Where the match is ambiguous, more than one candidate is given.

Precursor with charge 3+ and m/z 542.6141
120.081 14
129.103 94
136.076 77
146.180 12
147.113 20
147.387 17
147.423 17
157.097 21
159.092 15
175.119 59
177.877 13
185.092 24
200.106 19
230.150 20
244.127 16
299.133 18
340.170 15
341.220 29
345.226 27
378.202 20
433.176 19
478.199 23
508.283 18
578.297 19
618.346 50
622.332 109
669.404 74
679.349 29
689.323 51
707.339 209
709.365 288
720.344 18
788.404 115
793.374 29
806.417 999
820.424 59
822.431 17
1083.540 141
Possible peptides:
1. TKQEGYIPSNYVAR [high]
Modified residues: none | Calculated mass: 1624.8209 Da | Precursor neutral mass: 1624.820 Da | Order not fixed by the main ion series: T1-K2, Q3-E4, G5-Y6, V12-A13
Interpreted peaks:
* 806.417 = y7
* 709.365 = y6
* 707.339 = b6
* 788.404 = y7-H2O
* 622.332 = y5
* 136.076 = immonium Y
* 175.119 = y1
* 820.424 = b7
* 689.323 = b6-H2O
* 345.226 = y3
* 185.092 = internal-PS
* 157.097 = internal-PS-CO
* 230.150 = b2
* 508.283 = y4
* 299.133 = internal-PSN
* 244.127 = b4^2

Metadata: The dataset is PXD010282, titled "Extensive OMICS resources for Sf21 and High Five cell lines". Species listed for the study: Spodoptera frugiperda and Trichoplusia ni. Experimental condition: strain: High Five; material: cells; extract: tryptic peptides, high pH reversed-phase prefractionated; method: MaxQuant Andromeda peak list, HCD FTMS. Proteins were subjected to digestion with trypsin. Multiply charged fragments may be listed at their singly charged m/z, since the data were charge-deconvoluted.